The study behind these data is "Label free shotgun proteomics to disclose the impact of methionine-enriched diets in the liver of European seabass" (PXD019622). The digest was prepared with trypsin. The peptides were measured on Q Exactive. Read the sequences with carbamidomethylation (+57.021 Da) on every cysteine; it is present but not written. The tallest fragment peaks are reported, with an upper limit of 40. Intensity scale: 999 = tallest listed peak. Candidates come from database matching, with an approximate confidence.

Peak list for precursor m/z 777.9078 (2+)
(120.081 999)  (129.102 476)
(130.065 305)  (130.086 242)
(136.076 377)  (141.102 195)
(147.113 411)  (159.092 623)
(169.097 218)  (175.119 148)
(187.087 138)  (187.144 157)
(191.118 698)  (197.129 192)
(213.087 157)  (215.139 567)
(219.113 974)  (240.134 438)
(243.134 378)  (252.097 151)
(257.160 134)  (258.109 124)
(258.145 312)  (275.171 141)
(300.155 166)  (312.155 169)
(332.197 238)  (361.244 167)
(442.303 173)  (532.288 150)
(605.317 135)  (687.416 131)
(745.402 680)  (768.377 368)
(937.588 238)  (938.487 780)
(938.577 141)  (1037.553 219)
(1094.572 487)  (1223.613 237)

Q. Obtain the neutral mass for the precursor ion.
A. 1553.801 Da = 2 × (m/z − 1.00728).

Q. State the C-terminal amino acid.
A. Lysine (K)

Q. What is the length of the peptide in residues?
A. The peptide is 14 residues long.

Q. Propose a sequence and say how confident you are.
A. AFLEGVGLYEDTLK (confidence 99%)

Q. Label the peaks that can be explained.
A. 120.08 [immonium F], 129.10 [y1-H2O], 130.09 [y1-NH3], 136.08 [immonium Y], 147.11 [y1], 187.14 [internal TL-CO], 191.12 [a2], 197.13 [internal TL-H2O], 215.14 [internal TL], 219.11 [b2], 243.13 [internal LE], 300.16 [internal LEG], 332.20 [b3], 361.24 [y3], 605.32 [y5], 768.38 [y6], 938.49 [y8], 1037.55 [y9], 1094.57 [y10], 1223.61 [y11]

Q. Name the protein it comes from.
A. RNA binding motif protein 12 (cpne1, A0A8P4FXE2), residues 559 to 572.

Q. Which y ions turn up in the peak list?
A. y1, y3, y5, y6, y8, y9, y10 and y11.

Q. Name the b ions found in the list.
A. b2 and b3.